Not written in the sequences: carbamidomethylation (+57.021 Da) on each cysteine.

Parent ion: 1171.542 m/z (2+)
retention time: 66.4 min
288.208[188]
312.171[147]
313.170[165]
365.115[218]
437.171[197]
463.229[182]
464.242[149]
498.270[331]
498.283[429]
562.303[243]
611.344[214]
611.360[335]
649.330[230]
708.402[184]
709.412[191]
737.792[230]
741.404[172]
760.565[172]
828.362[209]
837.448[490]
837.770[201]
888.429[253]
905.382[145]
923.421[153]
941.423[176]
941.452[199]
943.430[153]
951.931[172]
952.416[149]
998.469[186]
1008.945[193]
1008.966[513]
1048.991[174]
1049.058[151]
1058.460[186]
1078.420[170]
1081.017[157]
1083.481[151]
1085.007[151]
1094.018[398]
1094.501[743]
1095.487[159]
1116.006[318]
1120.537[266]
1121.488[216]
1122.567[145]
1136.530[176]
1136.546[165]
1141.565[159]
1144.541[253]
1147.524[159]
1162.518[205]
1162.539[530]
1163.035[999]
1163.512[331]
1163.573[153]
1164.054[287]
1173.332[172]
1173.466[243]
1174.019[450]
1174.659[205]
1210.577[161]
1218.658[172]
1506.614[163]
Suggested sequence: LPDHVSYEEGAFCEPLSVGVH
Confidence: confident, 99%
Modifications: only the fixed ones | Cleavages seen: 12 of 20 | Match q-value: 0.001 | Residues whose order the peaks leave open: L1-D3, Y7-E8, E9-A11, F12-C13, S17-V18, G19-V20
Assignments:
288.208[188] n/a
312.171[147] y3
313.170[165] n/a
365.115[218] n/a
437.171[197] n/a
463.229[182] b4
464.242[149] n/a
498.270[331] y5
498.283[429] n/a
562.303[243] b5
611.344[214] y6
611.360[335] n/a
649.330[230] b6
708.402[184] y7
709.412[191] n/a
737.792[230] n/a
741.404[172] n/a
760.565[172] n/a
828.362[209] n/a
837.448[490] y8
837.770[201] n/a
888.429[253] n/a
905.382[145] n/a
923.421[153] b8-18
941.423[176] b8
941.452[199] n/a
943.430[153] n/a
951.931[172] n/a
952.416[149] n/a
998.469[186] n/a
1008.945[193] n/a
1008.966[513] y18^2+
1048.991[174] n/a
1049.058[151] n/a
1058.460[186] n/a
1078.420[170] n/a
1081.017[157] n/a
1083.481[151] n/a
1085.007[151] b20-18^2+
1094.018[398] b20^2+
1094.501[743] n/a
1095.487[159] n/a
1116.006[318] n/a
1120.537[266] n/a
1121.488[216] n/a
1122.567[145] n/a
1136.530[176] n/a
1136.546[165] n/a
1141.565[159] n/a
1144.541[253] y10
1147.524[159] n/a
1162.518[205] n/a
1162.539[530] parent-18^2+
1163.035[999] parent-17^2+
1163.512[331] n/a
1163.573[153] n/a
1164.054[287] n/a
1173.332[172] n/a
1173.466[243] n/a
1174.019[450] n/a
1174.659[205] n/a
1210.577[161] n/a
1218.658[172] n/a
1506.614[163] n/a

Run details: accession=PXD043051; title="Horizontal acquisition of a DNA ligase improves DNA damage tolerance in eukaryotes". The analysed material came from Adineta vaga. Experimental condition: material: whole animal soluble protein extract. Digest: trypsin. The spectra were recorded on timsTOF Pro.